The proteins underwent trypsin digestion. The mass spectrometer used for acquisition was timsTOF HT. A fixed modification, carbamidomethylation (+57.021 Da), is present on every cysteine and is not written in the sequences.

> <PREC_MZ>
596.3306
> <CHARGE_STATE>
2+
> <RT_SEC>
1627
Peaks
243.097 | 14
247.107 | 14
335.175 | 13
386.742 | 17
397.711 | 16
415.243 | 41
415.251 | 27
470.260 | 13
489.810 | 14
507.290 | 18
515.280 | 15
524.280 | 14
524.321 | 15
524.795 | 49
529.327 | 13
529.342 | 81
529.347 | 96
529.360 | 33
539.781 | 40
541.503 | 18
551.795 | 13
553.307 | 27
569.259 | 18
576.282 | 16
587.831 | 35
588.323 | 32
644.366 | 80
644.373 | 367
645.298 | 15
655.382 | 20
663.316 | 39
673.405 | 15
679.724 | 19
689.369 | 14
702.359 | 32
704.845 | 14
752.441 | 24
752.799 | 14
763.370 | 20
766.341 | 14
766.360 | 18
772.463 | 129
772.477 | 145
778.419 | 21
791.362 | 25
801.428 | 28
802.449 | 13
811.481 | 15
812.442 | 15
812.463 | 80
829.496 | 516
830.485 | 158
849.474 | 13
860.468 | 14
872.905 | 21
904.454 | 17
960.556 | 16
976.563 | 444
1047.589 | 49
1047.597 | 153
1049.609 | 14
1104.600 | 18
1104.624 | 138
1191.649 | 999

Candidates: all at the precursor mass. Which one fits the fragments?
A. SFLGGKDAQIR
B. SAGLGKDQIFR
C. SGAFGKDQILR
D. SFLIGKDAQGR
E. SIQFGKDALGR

The peptide is SGAFGKDQILR (C).

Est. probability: 99%
Interpreted peaks: y4 = 529.347, y5 +D = 644.373, y6 +K = 772.463, y6++ = 386.742, y7 +G = 829.496, y7++ = 415.251, y8 +F = 976.563, y9 +A = 1047.597, y10 +G = 1104.624, b7 = 663.316, b8 +Q = 791.362, b9 +I = 904.454, y7-H2O = 811.481, y7-NH3 = 812.463, b7-H2O = 645.298, p = 1191.649, internal-DQIL = 470.260